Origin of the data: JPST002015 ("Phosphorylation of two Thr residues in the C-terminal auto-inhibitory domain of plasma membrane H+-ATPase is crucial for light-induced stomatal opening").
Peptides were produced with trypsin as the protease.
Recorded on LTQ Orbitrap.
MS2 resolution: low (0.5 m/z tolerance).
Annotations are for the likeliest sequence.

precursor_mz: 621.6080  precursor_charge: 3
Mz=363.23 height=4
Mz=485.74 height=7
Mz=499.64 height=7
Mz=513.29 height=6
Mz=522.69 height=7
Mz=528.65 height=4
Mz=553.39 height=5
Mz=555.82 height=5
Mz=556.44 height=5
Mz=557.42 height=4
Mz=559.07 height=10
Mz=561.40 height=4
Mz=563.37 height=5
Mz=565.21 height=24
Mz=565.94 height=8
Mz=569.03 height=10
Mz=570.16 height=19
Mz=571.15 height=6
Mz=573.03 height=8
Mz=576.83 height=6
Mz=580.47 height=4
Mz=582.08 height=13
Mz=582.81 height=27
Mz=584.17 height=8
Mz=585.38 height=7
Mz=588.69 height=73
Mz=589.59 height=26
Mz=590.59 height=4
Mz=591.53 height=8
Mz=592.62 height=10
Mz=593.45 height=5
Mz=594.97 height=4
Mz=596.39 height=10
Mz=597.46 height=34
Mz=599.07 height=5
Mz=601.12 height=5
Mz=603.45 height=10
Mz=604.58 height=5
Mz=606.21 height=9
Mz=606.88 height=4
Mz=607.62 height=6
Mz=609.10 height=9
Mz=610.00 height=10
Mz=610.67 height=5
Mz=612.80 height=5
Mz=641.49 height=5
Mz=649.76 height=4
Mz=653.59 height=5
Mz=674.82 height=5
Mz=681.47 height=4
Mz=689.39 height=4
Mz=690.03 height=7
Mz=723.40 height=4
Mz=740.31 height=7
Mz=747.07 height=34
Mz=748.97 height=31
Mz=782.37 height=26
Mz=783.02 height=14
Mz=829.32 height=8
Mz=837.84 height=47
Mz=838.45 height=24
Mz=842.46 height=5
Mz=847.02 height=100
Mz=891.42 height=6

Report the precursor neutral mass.
That works out to 1861.802 Da: (m/z − 1.00728) × 3.

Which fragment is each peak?
y5 = 565.21; y10++ = 569.03; y13++ = 747.07; y14++ = 782.37; y15++ = 847.02; b11++ = 570.16; parent-H3PO4+++ = 588.69

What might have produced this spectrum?
* AVEANNKPEGQC(cam)PGS(ph)PK, 99%

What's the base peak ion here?
The ion y15++ accounts for m/z 847.02: the last 15 residues (EANNKPEGQCPGSPK), charge 2+.

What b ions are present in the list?
b11.

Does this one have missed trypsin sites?
Missed cleavages: none.

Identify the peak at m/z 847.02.
Peak m/z 847.02 -> y15++: the last 15 residues (EANNKPEGQCPGSPK), charge 2+.